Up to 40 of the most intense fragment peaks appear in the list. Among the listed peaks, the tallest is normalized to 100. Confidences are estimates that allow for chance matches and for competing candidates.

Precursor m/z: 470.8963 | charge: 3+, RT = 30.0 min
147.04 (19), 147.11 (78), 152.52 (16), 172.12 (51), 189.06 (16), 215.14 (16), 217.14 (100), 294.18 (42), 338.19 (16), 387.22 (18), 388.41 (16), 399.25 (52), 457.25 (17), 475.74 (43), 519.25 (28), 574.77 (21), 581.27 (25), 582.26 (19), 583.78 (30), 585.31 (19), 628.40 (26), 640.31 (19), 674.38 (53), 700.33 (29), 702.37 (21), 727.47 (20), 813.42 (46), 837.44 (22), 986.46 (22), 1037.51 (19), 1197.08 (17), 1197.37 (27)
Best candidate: MLESHIDQYFK
Estimated confidence: 99%
Mass error: +1.5 ppm
Bond coverage: 10 of 10
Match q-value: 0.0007
Peak identities:
| m/z | ion |
|---|---|
| 217.14 | a2 |
| 147.11 | y1 |
| 813.42 | y6 |
| 475.74 | y7++ |
| 294.18 | y2 |
| 583.78 | y9++ |
| 700.33 | y5 |
| 519.25 | y8++ |
| 574.77 | y9-H2O++ |
| 1037.51 | y8 |
| 585.31 | y4 |
| 640.31 | y10++ |
| 457.25 | y3 |

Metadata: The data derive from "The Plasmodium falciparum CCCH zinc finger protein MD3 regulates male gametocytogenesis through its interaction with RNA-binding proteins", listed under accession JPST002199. Recorded for this sample: organism: Plasmodium falciparum. Proteins were subjected to digestion with trypsin. Fragmentation = HCD.